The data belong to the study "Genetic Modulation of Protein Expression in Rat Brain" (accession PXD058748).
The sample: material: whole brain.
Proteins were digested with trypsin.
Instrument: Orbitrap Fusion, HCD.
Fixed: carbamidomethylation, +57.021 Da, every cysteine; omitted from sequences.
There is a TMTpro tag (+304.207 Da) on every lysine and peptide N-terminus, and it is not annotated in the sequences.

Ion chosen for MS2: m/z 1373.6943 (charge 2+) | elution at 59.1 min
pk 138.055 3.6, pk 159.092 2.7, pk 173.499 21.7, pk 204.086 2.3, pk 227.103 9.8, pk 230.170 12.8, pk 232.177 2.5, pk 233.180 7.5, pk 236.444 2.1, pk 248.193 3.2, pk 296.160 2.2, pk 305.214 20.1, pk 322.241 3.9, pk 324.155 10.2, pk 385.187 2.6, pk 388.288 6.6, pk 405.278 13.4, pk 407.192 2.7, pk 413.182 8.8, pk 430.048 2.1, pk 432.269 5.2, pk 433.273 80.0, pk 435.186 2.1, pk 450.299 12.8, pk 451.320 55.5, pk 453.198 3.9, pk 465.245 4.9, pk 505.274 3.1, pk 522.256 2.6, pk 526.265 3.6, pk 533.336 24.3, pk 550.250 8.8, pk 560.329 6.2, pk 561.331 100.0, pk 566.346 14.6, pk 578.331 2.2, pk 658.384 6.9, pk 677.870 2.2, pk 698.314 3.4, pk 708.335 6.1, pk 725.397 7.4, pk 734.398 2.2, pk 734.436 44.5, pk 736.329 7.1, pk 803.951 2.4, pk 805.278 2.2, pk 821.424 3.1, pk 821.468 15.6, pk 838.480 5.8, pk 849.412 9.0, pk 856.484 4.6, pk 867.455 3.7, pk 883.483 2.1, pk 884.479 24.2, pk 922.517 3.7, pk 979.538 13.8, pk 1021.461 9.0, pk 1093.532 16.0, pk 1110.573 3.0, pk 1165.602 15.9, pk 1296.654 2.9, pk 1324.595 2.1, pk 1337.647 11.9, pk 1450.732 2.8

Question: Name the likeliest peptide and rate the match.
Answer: QQPPEPEWIGDGEGTSPADK [99%]

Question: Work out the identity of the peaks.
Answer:
m/z 159.09: imm W
m/z 227.10: int(PE)
m/z 305.21: tag ion
m/z 324.16: int(PPE)
m/z 405.28: a1
m/z 413.18: int(PEW)
m/z 433.27: b1
m/z 451.32: y1
m/z 453.20: int(PEPE)
m/z 526.27: int(PEWI)
m/z 533.34: a2
m/z 550.25: int(PPEPE)
m/z 561.33: b2
m/z 566.35: y2
m/z 658.38: b3
m/z 698.31: int(PEWIGD)
m/z 734.44: y4
m/z 736.33: int(PPEPEW)
m/z 821.47: y5
m/z 856.48: a5
m/z 867.46: b5-NH3
m/z 884.48: b5
m/z 922.52: y6
m/z 979.54: y7
m/z 1093.53: y18^2
m/z 1110.57: b7
m/z 1165.60: y9
m/z 1296.65: b8
m/z 1337.65: y11
m/z 1450.73: y12

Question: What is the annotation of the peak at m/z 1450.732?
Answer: That peak, m/z 1450.732, is y12: the last 12 residues (IGDGEGTSPADK), charge 1+.

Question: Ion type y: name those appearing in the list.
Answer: y1, y2, y4, y5, y6, y7, y9, y11, y12 and y18.